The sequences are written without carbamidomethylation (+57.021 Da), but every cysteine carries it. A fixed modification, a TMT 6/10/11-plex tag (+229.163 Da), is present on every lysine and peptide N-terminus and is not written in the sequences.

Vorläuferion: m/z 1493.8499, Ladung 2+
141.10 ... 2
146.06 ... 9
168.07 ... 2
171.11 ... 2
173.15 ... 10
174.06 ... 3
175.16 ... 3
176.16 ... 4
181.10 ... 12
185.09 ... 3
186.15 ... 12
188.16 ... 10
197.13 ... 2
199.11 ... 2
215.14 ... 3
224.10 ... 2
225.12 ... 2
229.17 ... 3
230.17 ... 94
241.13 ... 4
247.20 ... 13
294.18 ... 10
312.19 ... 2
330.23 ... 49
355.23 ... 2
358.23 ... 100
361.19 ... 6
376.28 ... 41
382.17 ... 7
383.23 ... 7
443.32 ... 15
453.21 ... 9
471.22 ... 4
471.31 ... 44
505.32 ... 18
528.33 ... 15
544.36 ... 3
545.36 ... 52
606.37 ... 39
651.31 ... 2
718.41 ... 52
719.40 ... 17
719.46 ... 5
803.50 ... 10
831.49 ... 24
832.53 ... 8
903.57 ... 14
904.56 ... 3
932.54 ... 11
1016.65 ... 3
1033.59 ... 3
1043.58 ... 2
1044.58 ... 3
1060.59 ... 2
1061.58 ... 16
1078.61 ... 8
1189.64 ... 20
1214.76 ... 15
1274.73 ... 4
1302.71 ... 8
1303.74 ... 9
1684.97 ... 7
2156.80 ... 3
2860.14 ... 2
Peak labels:
- 376.28: y1
- 505.32: y2
- 606.37: y3
- 832.53: y5
- 903.57: y6
- 1016.65: y7
- 1214.76: y9
- 1684.97: y15
- 1078.61: y19^2
- 358.23: b1
- 471.31: b2
- 528.33: b3
- 718.41: b4
- 831.49: b5
- 932.54: b6
- 1061.58: b7
- 1189.64: b8
- 1043.58: b7-H2O
- 330.23: a1
- 443.32: a2
- 803.50: a5
- 1033.59: a7
- 171.11: IG internal
- 181.10: PT-H2O internal
- 185.09: PS internal
- 197.13: LT-H2O internal
- 199.11: PT internal
- 215.14: LT internal
- 294.18: PTL-H2O internal
- 312.19: PTL internal
- 361.19: IGW[+3.9949] internal
- 383.23: APTL internal
- 471.22: PSGGTA internal
- 230.17: tag ion
- 1044.58: b7-H2O+i
Rank 1: QIGW[+3.9949]LTEQLPSGGTAPTLALLTEK, fairly confident, 90%
PTMs: oxidation to kynurenine on W4
Molecular formula: C129[13C]8H226N30[15N]2O41
Error: +2.0 ppm
Cleavages seen: 16 of 23
Source protein: Alpha-1-syntrophin (Snta1, Q61234)
Protein positions: 290-313

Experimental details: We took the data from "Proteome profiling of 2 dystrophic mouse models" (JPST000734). The sample under study is from Mus musculus. Conditions of this sample: strain: C57BL/6 background; material: tibialis anterior muscle; health: mixed: healthy and Duchenne muscular dystrophy models; time: 16 weeks of age; multiplexed genotypes: wild type, mdx, mdx52 (3 mice each); fraction: IEF fraction 56. Cleaved with trypsin. The measurements used Q Exactive as the mass spectrometer and HCD for fragmentation.